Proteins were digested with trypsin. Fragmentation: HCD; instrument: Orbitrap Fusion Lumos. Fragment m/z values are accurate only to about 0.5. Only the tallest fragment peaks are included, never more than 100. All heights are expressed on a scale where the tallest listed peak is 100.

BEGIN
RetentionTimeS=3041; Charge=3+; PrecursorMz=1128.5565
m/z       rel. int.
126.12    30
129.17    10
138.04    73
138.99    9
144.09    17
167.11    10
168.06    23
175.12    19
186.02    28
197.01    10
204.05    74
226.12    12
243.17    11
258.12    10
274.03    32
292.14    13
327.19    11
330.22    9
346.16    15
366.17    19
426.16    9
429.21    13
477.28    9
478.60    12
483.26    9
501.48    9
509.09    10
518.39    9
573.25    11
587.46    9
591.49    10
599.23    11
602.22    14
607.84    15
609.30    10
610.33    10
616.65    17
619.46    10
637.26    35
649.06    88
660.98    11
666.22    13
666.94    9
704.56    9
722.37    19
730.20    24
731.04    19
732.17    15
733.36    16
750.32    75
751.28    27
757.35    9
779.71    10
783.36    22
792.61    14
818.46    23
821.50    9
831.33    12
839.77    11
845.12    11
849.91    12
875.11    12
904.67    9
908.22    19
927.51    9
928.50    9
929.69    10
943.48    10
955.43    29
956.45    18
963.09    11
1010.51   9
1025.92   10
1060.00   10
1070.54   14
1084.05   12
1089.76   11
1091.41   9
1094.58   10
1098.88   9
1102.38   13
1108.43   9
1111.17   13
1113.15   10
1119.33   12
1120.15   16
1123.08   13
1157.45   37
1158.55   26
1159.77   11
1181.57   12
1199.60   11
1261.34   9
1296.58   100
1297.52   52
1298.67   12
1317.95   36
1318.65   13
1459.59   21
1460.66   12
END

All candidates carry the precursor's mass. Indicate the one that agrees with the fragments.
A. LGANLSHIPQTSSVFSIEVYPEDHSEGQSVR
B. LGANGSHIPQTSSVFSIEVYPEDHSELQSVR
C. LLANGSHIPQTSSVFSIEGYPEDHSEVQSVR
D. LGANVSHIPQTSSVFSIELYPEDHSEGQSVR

Choice B (LGANGSHIPQTSSVFSIEVYPEDHSELQSVR).

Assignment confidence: 99%
Fragment assignments: y11 (1296.58); y11^2 (649.06); b8 (750.32); y2^2 (138.04); y11 isotope (1297.52); b22^2 (1157.45); y23^2 (1317.95); b7 (637.26); y2 (274.03); y8 (955.43); b8 isotope (751.28); y7 (818.46); b16-H2O^2 (783.36); y12 (1459.59); a8 (722.37); y6^2 (366.17); y1 (175.12); y8 isotope (956.45); y9 (1070.54); y5 (602.22); b16^2 (792.61); y19^2 (1111.17); y12 isotope (1460.66); b19^2 (963.09); y10 (1199.60)